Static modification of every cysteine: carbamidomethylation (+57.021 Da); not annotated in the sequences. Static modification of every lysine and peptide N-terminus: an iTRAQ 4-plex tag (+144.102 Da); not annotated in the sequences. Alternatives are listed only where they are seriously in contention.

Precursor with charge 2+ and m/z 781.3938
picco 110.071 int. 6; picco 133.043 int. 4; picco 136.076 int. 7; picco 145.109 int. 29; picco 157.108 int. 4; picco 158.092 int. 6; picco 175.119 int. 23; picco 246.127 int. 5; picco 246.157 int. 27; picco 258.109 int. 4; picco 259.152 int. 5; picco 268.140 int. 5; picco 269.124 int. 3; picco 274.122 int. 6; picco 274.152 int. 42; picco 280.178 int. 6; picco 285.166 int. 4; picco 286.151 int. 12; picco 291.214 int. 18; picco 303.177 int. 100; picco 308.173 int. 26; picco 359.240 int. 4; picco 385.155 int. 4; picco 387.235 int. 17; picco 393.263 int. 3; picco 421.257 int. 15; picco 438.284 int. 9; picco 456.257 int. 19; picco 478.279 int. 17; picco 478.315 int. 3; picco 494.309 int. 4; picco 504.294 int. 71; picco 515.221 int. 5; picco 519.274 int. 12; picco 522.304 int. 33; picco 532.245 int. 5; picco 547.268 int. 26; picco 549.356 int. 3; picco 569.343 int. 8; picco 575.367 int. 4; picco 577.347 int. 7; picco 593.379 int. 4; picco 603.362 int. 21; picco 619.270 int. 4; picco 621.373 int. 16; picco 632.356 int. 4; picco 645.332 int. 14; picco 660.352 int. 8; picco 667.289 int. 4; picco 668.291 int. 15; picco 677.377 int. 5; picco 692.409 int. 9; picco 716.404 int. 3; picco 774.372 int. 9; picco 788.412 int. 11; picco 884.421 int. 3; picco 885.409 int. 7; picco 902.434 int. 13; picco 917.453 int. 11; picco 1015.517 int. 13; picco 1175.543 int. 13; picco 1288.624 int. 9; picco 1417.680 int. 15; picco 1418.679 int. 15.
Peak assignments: {"175.12": "y1", "303.18": "y2", "532.25": "y4", "645.33": "y5", "774.37": "y6", "902.43": "y7", "1015.52": "y8", "1175.54": "y9", "1288.62": "y10", "274.15": "b1", "387.24": "b2", "547.27": "b3", "660.35": "b4", "788.41": "b5", "917.45": "b6", "157.11": "y1-H2O", "158.09": "y1-NH3", "285.17": "y2-H2O", "286.15": "y2-NH3", "515.22": "y4-NH3", "884.42": "y7-H2O", "885.41": "y7-NH3", "246.16": "a1", "359.24": "a2", "519.27": "a3", "632.36": "a4", "246.13": "internal LC-CO", "258.11": "internal QE", "274.12": "internal LC", "133.04": "Imm-C(cam)", "145.11": "tag ion"}
Possible sequences:
1. ELCLQELNDQR	0.99
Mods: only the fixed ones | Chemical formula: C61[13C]3H108N19[15N]O23S | Calculated mass: 1560.7688 Da | Precursor error: +2.7 ppm | Matched intensity: 54% | From protein: Armadillo repeat-containing protein 3 (Armc3, A2AU72) | Residues the ladder does not order: N8-D9

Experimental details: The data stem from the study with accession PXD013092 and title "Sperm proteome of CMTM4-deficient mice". The biological material was derived from Mus musculus. The sample: material: sperm; itraq mix: Cmtm4 knockout and wild type. Cleavage enzyme: trypsin. MS instrument: Q Exactive.